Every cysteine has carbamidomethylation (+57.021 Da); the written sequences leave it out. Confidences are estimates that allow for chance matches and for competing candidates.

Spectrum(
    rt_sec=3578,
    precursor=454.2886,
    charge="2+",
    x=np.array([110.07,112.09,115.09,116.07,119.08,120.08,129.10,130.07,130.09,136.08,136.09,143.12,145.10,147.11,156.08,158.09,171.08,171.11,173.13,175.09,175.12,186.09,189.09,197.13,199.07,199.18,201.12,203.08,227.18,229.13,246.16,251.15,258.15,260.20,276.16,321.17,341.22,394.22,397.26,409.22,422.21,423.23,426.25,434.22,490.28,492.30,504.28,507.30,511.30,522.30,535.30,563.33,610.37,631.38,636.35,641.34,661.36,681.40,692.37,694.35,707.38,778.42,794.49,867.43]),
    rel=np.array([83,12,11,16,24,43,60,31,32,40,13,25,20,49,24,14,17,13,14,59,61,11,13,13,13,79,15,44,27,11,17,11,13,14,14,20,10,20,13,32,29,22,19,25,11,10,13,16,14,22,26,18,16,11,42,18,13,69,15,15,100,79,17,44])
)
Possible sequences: {"LLAVNHLK": 0.99}
Chemical formula: C42H74N12O10
Share of listed intensity explained: 29%
Measured neutral mass: 906.563 Da
Residues whose order the peaks leave open: none
Ion assignments: {"imm. H": 110.07, "a2": 199.18, "y6": 681.40, "y1-18": 129.10, "y1": 147.11, "y1-17": 130.09, "AVNH internal": 422.21, "b2": 227.18, "y7": 794.49, "y5": 610.37, "y2": 260.20, "y4": 511.30, "y3": 397.26}

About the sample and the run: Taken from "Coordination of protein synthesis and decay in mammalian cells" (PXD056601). The sample under study is from Mus musculus. The proteins were cleaved with trypsin. Instrument = Orbitrap Exploris 480; fragmentation = HCD.